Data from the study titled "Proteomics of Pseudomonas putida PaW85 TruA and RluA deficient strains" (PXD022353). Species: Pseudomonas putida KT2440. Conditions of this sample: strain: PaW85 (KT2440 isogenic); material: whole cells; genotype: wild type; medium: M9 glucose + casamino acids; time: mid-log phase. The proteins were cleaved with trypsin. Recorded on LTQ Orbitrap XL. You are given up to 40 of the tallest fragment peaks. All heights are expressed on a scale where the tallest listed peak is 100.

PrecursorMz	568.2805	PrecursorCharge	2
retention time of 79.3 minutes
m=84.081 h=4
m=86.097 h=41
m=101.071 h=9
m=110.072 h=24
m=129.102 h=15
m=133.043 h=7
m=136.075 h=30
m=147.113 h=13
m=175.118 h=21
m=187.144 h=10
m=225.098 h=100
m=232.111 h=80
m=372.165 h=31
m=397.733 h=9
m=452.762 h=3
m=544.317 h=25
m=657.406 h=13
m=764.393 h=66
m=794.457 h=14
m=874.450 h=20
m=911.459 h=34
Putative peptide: SHFPTVYER
Estimated probability: 90%
Mods: none; Error: +0.6 ppm; Share of listed intensity explained: 54%; Cleavages seen: 3 of 8; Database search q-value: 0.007; Protein: L-aspartate oxidase (nadB, Q88MZ2); Location: 323-331; Organism: Pseudomonas putida
Explained peaks: 225.098 = b_2, 764.393 = y_6, 911.459 = y_7, 372.165 = b_3, 136.075 = imm Y, 110.072 = imm H, 175.118 = y_1